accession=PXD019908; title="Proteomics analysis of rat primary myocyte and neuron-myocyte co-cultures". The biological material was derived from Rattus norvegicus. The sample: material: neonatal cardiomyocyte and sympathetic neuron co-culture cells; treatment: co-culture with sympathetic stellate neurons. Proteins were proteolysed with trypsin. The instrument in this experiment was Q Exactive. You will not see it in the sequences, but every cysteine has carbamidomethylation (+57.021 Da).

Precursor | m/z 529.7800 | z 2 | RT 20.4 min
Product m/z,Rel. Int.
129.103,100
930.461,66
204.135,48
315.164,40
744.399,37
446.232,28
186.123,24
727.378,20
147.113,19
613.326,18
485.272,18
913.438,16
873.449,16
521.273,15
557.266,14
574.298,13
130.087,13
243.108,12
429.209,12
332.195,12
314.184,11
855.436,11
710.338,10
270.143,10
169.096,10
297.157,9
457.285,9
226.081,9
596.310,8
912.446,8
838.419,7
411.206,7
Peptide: KGEGLQNQGK
Reliability: 99%
Could also be: none found
Molecular formula: C43H75N15O16
Monoisotopic mass: 1057.5516 Da
Error: -5.8 ppm
Explained intensity: 95%
Cleavages seen: 8 of 9
Protein match: Ribosome-binding protein 1 (Rrbp1, F1M853)
Protein positions: 391-400
Observed mass: 1057.545 Da
Order not fixed by the main ion series: G4-L5
Peak identities: y1-H2O = 129.10 | y1-NH3 = 130.09 | y1 = 147.11 | b2-NH3 = 169.10 | b2 = 186.12 | y2 = 204.14 | internal QN = 243.11 | b3-H2O = 297.16 | y3-H2O = 314.18 | b3 = 315.16 | y3 = 332.20 | y4-NH3 = 429.21 | y4 = 446.23 | b5 = 485.27 | precursor-NH3++ = 521.27 | y5-NH3 = 557.27 | y5 = 574.30 | b6-NH3 = 596.31 | b6 = 613.33 | b7-NH3 = 710.34 | b7 = 727.38 | y7 = 744.40 | b8-NH3 = 838.42 | b8 = 855.44 | y8 = 873.45 | b9 = 912.45 | y9-NH3 = 913.44 | y9 = 930.46